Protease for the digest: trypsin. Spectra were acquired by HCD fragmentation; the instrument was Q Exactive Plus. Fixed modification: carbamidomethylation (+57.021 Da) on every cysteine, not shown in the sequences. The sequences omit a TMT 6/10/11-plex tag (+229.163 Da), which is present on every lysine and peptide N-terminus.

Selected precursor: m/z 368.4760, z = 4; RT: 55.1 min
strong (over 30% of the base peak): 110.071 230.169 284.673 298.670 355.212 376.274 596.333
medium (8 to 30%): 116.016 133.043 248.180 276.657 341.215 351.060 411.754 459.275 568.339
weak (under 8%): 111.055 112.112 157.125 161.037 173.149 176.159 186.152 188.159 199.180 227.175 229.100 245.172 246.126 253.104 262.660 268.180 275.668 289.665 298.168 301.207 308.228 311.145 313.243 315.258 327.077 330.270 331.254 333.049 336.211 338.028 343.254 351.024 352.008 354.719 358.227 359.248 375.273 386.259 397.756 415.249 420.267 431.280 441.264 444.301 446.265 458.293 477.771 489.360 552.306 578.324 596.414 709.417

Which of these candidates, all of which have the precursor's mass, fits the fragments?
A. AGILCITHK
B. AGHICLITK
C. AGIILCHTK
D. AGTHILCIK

Candidate D, AGTHILCIK.

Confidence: 99%
Fragment matches:
mz,ion
376.274,y(1)
489.360,y(2)
301.207,b(1)
358.227,b(2)
459.275,b(3)
596.333,b(4)
298.670,b(4) 2+
709.417,b(5)
355.212,b(5) 2+
411.754,b(6) 2+
359.248,y(1)-NH3
441.264,b(3)-H2O
578.324,b(4)-H2O
289.665,b(4)-H2O 2+
431.280,a(3)
568.339,a(4)
199.180,IL-CO internal
227.175,IL internal
110.071,immonium H
133.043,immonium C(cam)
230.169,whole tag